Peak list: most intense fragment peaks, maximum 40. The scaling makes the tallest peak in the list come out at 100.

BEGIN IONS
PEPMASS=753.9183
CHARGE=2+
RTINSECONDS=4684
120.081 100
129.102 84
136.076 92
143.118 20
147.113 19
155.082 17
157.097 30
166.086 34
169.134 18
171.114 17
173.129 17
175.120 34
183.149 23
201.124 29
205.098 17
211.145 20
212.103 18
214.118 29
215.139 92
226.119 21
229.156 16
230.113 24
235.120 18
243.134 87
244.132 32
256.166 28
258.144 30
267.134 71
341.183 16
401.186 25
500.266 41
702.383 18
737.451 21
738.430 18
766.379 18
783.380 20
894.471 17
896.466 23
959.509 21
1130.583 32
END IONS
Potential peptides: {"IETGVLKPGM[Oxidation]VVTF": 0.75}
Observed mass: 1505.822 Da
Peak identities:
- 120.08: Imm-F
- 166.09: y(1)
- 215.14: a(2)
- 243.13: b(2)
- 258.14: int(TGV)
- 267.13: y(2)
- 401.19: int(PGM[Oxidation]V)
- 500.27: b(5)
- 702.38: y(7)-CH4SO
- 766.38: y(7)
- 894.47: y(8)

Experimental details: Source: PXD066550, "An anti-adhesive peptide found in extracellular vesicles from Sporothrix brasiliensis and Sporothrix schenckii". Species of origin: Sporothrix sp. Enzyme: trypsin. These are HCD spectra acquired on Orbitrap Exploris 480.